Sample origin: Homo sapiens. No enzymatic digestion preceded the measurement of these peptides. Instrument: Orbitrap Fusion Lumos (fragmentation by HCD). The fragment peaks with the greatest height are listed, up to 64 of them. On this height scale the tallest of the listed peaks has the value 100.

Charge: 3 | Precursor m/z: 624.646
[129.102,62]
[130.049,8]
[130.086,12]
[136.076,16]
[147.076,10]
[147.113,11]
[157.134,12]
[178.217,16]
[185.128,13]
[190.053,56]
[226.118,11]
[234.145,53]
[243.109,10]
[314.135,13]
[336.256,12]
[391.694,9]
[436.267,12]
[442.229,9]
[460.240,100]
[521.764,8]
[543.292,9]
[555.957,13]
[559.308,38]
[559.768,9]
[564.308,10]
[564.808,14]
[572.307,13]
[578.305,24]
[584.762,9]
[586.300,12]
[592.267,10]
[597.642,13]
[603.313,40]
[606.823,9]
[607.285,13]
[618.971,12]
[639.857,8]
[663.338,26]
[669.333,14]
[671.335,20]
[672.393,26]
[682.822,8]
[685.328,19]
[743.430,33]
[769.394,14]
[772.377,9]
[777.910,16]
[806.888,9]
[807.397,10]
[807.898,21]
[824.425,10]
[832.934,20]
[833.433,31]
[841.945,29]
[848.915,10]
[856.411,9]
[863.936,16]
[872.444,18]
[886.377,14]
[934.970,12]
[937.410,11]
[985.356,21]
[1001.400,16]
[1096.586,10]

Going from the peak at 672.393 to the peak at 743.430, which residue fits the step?
The match is alanine (A): gap 71.037, residue mass 71.037.

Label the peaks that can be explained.
147.113 = y1 +K, 234.145 = y2 +S, 460.240 = y4 +PE, 559.308 = y5 +V, 672.393 = y6 +I, 743.430 = y7 +A, 436.267 = y8 2+ +K, 777.910 = y13 2+, 841.945 = y14 2+ +Q, 190.053 = b1 +[Acetyl]-M[Oxidation], 886.377 = b6, 1001.400 = b7 +D, 129.102 = y1-H2O, 130.086 = y1-NH3, 442.229 = y4-H2O, 769.394 = y13-NH3 2+, 832.934 = y14-H2O 2+, 833.433 = y14-NH3 2+, 937.410 = b7-CH4SO, 603.313 = parent-CH4SO 3+, 618.971 = parent-NH3 3+, 157.134 = internal-AI-CO, 185.128 = internal-AI, 243.109 = internal-QN, 314.135 = internal-PES, 136.076 = Imm-Y

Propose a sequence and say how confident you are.
[Acetyl]-M[Oxidation]QNYKYDKAIVPESK - high